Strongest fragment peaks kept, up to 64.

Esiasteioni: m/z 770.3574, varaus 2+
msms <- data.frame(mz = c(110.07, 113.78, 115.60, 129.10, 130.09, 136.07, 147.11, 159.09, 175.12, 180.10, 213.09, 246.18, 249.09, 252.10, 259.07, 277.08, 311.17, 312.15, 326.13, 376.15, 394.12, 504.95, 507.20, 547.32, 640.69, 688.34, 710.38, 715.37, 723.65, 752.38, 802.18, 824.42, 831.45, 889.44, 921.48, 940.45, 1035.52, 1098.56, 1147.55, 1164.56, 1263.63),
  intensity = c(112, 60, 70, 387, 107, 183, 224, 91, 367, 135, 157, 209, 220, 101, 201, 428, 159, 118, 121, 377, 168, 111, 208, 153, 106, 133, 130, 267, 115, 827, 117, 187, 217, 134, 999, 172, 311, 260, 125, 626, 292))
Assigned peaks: [(175.12, "y1 +R"), (547.32, "y5"), (710.38, "y6 +Y"), (824.42, "y7 +N"), (921.48, "y8 +P"), (1035.52, "y9 +N"), (1164.56, "y10 +E"), (1263.63, "y11 +V"), (277.08, "b2 +M(ox)E"), (376.15, "b3 +V"), (1147.55, "y10-NH3"), (688.34, "y12-NH3^2"), (213.09, "b2-CH4SO"), (259.07, "b2-H2O"), (249.09, "a2"), (136.07, "Imm-Y")]
Potential peptides:
* M(ox)EVENPNYALTSR, probability 99%
Mods: oxidation on M1 | Elemental formula: C64H102N18O24S | Calculated mass: 1538.7035 Da | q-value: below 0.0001 | Protein's organism: Mus musculus | Observed mass: 1538.700 Da | Order not shown by the fragments: M1-E2, A9-S12

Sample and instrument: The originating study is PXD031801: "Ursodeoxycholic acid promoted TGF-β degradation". The sample analysed here came from Mus musculus. The protease used was trypsin. Acquired on Orbitrap Fusion Lumos with HCD.